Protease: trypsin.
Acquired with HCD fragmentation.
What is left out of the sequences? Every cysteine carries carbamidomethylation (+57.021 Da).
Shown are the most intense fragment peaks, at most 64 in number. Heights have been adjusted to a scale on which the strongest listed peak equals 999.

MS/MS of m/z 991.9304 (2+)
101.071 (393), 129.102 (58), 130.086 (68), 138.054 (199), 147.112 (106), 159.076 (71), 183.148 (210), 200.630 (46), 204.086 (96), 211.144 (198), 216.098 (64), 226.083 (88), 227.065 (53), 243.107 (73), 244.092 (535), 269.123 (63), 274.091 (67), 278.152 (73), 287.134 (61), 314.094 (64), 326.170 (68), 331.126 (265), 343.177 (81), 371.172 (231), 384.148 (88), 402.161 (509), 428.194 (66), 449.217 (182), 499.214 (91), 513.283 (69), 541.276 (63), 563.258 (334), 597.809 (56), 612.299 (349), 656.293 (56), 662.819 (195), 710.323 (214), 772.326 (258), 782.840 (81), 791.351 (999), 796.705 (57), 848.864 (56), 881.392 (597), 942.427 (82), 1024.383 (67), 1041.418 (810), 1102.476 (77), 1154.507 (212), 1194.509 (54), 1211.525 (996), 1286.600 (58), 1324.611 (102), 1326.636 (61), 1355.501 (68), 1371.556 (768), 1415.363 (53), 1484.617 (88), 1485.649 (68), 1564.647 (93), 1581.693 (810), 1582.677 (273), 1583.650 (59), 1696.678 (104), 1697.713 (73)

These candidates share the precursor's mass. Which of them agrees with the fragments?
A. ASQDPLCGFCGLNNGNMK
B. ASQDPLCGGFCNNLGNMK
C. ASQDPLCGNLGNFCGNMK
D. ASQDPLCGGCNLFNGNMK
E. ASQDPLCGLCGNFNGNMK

Option: E; peptide: ASQDPLCGLCGNFNGNMK. Matching b and y ions: 17 for A, 16 for B, 16 for C, 18 for D and 20 for E.

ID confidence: 0.99
Fragment matches: y14++ 791.351; y11+ 1211.525; y14+ 1581.693; y9+ 1041.418; y12+ 1371.556; y8+ 881.392; internal-QD 244.092; b4+ 402.161; imm(Q) 101.071; b6+ 612.299; y5+ 563.258; internal-SQD 331.126; b7+ 772.326; internal-PLC 371.172; y6+ 710.323; y10+ 1154.507; internal-PL-CO 183.148; internal-PL 211.144; y4+ 449.217; y1+ 147.112; y14-NH3+ 1564.647; b5+ 499.214; b4-H2O+ 384.148; b9+ 942.427; y14-NH3++ 782.840; y2+ 278.152; b2+ 159.076; internal-DPL 326.170; y1-NH3+ 130.086; y9-NH3+ 1024.383; internal-PLCG 428.194; internal-SQ 216.098; b3-H2O+ 269.123; internal-PLCGL 541.276; b3+ 287.134; y1-H2O+ 129.102; y15++ 848.864; y11-NH3+ 1194.509